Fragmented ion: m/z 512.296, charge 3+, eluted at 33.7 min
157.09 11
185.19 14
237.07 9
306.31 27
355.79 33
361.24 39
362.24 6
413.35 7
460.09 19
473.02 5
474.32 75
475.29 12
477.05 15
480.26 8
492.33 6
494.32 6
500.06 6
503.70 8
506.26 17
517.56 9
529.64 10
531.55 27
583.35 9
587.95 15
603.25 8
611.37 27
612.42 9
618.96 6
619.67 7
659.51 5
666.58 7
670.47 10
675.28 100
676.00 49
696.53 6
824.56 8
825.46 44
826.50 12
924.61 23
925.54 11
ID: LSRPELEVHLVSR
Chance of being right: 0.99
Modifications: none
Intensity explained: 58%
Neutral mass: 1533.866 Da
Residues whose order the peaks leave open: L1-E5, V11-R13
Peak annotations:
157.09 11 y1-H2O
185.19 14 unknown
237.07 9 unknown
306.31 27 y5++
355.79 33 y6++
361.24 39 y3
362.24 6 y3 isotope
413.35 7 b7++
460.09 19 unknown
473.02 5 unknown
474.32 75 y4
475.29 12 y4 isotope
477.05 15 y8++
480.26 8 unknown
492.33 6 unknown
494.32 6 unknown
500.06 6 unknown
503.70 8 unknown
506.26 17 precursor-H2O+++
517.56 9 unknown
529.64 10 unknown
531.55 27 b9++
583.35 9 b5
587.95 15 b10++
603.25 8 unknown
611.37 27 y5
612.42 9 y5 isotope
618.96 6 unknown
619.67 7 unknown
659.51 5 unknown
666.58 7 unknown
670.47 10 unknown
675.28 100 unknown
676.00 49 unknown
696.53 6 b6
824.56 8 unknown
825.46 44 b7
826.50 12 b7 isotope
924.61 23 b8
925.54 11 b8 isotope

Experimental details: The sample was obtained from Cutibacterium granulosum DSM 20700. Digestion enzyme: trypsin. Run on Orbitrap Fusion Lumos, fragmented with CID. Fragment masses are of low resolution, good to about 0.5 m/z.